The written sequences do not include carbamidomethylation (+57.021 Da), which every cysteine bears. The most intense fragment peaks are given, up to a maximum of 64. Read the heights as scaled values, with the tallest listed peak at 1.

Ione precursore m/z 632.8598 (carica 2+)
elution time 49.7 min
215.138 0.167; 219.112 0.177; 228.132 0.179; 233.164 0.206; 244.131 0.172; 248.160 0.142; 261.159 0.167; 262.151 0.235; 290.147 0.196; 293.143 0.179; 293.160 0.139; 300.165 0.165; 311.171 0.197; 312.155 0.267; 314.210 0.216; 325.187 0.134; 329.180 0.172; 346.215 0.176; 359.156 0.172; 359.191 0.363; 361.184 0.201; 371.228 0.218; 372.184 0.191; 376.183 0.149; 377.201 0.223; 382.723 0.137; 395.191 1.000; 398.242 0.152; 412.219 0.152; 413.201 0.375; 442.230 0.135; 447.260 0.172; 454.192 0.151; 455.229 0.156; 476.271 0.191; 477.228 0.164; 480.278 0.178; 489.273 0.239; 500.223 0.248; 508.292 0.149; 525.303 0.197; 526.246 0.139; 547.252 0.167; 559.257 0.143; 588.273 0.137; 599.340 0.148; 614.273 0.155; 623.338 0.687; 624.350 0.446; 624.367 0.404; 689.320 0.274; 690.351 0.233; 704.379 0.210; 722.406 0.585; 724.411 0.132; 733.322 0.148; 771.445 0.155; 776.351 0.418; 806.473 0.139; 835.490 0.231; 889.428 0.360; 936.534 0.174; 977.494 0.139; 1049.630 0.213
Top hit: QSLTLVFVETK - 99%
Share of listed intensity explained: 37%
Bond coverage: 8 of 10
Order taken from the database: Q1-S2, T10-K11
Matched peaks:
623.338,y5
722.406,y6
624.350,parent-17(2+)
624.367,b6-18
413.201,b4-17
359.191,y3-18
312.155,b3-17
835.490,y7
377.201,y3
1049.630,y9
311.171,b3-18
525.303,b5-18
476.271,y4
936.534,y8
329.180,b3
771.445,b7-18
412.219,b4-18
376.183,internal FVE
248.160,y2

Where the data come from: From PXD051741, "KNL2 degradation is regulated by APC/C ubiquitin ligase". In terms of species, the sample is from Arabidopsis thaliana. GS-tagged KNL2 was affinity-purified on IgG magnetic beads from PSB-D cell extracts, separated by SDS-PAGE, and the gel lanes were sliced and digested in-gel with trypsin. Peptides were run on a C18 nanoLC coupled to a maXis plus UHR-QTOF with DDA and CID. The protein sample was treated with trypsin for digestion. Note that the instrument was maXis.